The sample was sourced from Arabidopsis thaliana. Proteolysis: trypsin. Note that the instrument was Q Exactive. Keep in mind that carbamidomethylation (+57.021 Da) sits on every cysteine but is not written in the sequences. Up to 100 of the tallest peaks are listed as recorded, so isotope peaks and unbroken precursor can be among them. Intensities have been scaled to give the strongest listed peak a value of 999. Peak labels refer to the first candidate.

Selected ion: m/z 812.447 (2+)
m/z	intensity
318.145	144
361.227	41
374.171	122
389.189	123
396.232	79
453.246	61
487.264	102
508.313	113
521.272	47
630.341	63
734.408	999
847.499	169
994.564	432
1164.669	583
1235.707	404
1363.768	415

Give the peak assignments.
508.313 (y4), 734.408 (y6), 847.499 (y7), 994.564 (y8), 1164.669 (y10), 1235.707 (y11), 1363.768 (y13), 318.145 (b3), 389.189 (b4), 453.246 (b6-CH4SO), 374.171 (internal PEF)

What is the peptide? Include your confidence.
M(+15.99)LGAAGIFIPEFLTK
Confidence: 99%
Other contenders: none

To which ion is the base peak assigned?
At m/z 734.408: y6, corresponding to the last 6 residues (PEFLTK), charge 1+.

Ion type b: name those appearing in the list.
b3 and b4.

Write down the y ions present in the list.
y4, y6, y7, y8, y10, y11 and y13.